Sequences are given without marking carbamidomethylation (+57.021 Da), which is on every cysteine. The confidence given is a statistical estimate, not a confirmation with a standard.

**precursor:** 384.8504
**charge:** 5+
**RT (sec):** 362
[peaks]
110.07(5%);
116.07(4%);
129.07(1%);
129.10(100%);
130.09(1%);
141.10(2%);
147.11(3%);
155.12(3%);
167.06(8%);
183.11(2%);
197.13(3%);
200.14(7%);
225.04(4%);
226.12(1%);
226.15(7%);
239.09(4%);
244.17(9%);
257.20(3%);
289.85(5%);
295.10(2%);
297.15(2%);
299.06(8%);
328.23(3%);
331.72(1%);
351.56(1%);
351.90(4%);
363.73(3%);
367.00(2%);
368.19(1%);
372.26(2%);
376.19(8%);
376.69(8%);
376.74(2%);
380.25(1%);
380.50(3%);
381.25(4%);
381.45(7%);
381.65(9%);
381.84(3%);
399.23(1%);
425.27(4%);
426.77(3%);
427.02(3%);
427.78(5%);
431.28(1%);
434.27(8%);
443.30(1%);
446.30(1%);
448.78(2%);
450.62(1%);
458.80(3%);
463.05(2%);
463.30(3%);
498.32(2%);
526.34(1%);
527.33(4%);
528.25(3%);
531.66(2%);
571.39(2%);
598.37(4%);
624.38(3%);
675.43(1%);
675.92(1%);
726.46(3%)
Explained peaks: 129.10 = y1-H2O, 130.09 = y1-NH3, 147.11 = y1, 183.11 = b2-NH3, 200.14 = b2, 226.12 = PAG internal, 226.15 = y2-H2O, 244.17 = y2, 289.85 = y9 3+, 297.15 = PAGA internal, 328.23 = b3, 351.90 = b11 3+, 363.73 = b8 2+, 368.19 = PAGAA internal, 372.26 = y3, 381.25 = p-H2O 5+, 381.45 = p-NH3 5+, 381.65 = p-NH3 5+ M+1, 381.84 = p-NH3 5+ M+2, 434.27 = y9 2+, 450.62 = b15 3+, 463.30 = b10 2+, 498.32 = y10 2+, 527.33 = b6, 531.66 = y17 3+, 571.39 = y5, 598.37 = b7, 675.43 = b15 2+, 675.92 = b15 2+ M+1, 726.46 = b8
Ranked matches:
* AKKAGAAKAKKPAGAAKKPK: 99%
Molecular formula: C86H158N28O21
Monoisotopic mass: 1919.2156 Da
Protein: Histone H1.4 (H1-4, P10412)
Protein positions: 120-139
Order taken from the database: A1-K2, A4-A6, A9-K10, P12-A15, A16-K17

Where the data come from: The sample was taken from Homo sapiens. Conditions of this sample: material: ejaculated spermatozoa. Proteins were cut into peptides with trypsin. Frag. method: HCD.